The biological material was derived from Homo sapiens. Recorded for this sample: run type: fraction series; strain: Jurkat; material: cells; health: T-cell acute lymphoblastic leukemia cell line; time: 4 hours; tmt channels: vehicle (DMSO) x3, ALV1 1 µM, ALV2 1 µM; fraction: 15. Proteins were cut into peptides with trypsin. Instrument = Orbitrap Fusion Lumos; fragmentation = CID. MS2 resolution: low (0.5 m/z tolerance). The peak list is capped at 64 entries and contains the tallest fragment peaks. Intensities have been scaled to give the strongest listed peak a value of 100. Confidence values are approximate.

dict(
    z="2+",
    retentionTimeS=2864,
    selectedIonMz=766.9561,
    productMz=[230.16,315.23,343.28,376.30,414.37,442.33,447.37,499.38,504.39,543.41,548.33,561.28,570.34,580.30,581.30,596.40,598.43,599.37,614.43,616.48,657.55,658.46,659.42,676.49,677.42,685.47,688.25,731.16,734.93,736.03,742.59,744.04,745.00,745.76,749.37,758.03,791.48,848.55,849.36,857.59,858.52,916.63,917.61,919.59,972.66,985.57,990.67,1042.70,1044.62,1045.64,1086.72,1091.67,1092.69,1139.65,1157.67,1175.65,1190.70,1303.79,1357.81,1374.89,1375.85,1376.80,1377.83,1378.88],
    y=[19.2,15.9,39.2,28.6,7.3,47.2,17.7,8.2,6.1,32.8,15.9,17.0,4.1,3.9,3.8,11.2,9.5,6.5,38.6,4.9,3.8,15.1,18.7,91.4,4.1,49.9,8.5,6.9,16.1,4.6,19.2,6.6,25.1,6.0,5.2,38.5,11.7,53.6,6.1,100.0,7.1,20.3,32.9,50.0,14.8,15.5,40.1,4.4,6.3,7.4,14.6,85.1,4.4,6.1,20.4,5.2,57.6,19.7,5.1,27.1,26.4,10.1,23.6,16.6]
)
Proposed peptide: (+229.16)-LVTAAGDQTAK(+229.16) (confidence 99%)
Modifications: a TMT 6/10/11-plex tag on the N-terminus and a TMT 6/10/11-plex tag on K11
Theoretical neutral mass: 1531.8976 Da
Precursor mass error: +0.1 ppm
Share of listed intensity explained: 73%
Backbone bonds with an ion: 10 of 10
Precursor neutral mass: 1531.898 Da
Fragment annotation:
  376.30 y1
  447.37 y2
  548.33 y3
  676.49 y4
  791.48 y5
  848.55 y6
  919.59 y7
  990.67 y8
  1091.67 y9
  1190.70 y10
  343.28 b1
  442.33 b2
  543.41 b3
  614.43 b4
  685.47 b5
  742.59 b6
  857.59 b7
  985.57 b8
  1086.72 b9
  1157.67 b10
  658.46 y4-H2O
  659.42 y4-NH3
  972.66 y8-H2O
  596.40 b4-H2O
  1139.65 b10-H2O
  315.23 a1
  414.37 a2
  657.55 a5
  758.03 parent-H2O^2
  677.42 y4 isotope
  849.36 y6 isotope
  858.52 b7 isotope
  1092.69 y9 isotope